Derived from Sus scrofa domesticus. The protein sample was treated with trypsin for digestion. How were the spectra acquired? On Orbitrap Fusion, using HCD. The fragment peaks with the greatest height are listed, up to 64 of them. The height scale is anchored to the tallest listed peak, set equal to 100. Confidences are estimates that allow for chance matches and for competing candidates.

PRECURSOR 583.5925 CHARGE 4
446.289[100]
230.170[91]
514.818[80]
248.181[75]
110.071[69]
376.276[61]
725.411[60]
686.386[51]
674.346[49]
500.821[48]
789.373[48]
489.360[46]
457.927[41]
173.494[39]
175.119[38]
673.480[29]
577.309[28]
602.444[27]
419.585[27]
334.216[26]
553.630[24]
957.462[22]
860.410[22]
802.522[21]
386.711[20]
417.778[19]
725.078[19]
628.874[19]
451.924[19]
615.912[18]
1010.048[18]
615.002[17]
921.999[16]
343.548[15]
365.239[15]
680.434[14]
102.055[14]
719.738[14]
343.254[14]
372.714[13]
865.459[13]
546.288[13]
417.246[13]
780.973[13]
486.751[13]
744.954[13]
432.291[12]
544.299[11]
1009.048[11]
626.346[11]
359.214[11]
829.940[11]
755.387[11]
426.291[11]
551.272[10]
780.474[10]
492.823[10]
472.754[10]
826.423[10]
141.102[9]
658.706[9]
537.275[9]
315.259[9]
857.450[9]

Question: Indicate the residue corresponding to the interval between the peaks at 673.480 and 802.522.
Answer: The gap amounts to 129.042; the matching residue is glutamate (E) at residue mass 129.043.

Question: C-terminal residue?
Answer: K = lysine.

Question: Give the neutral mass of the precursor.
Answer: The expression (m/z − 1.00728) × 4 evaluates to 2330.341 Da.

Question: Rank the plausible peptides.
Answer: (tmt)-ERQEAEEAK(tmt)EALLK(tmt) - 0.99

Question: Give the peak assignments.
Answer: E immonium at 102.055; intact tag at 230.170; b1 at 359.214; y1 at 376.276; b4 2+ at 386.711; b6 2+ at 486.751; y2 at 489.360; b7 2+ at 551.272; b10 3+ at 553.630; b11 3+ at 577.309; y3 at 602.444; b12 3+ at 615.002; y7 2+ at 615.912; b3-NH3 at 626.346; y4 at 673.480; y8 2+ at 680.434; y9 2+ at 744.954; b4-NH3 at 755.387; y10 2+ at 780.474; y10 2+ 13C at 780.973; y5 at 802.522; b5-NH3 at 826.423; b10 2+ at 829.940; b11 2+ at 865.459; b12 2+ at 921.999

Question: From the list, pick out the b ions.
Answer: b1, b4, b6, b7, b10, b11 and b12.

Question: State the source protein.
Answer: Moesin (MSN, P26042), residues 392 to 405.

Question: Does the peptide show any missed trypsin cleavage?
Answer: Yes, 2: after R2 and K9.

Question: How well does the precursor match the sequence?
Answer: The error is -0.2 ppm relative to the theoretical m/z of 583.5926.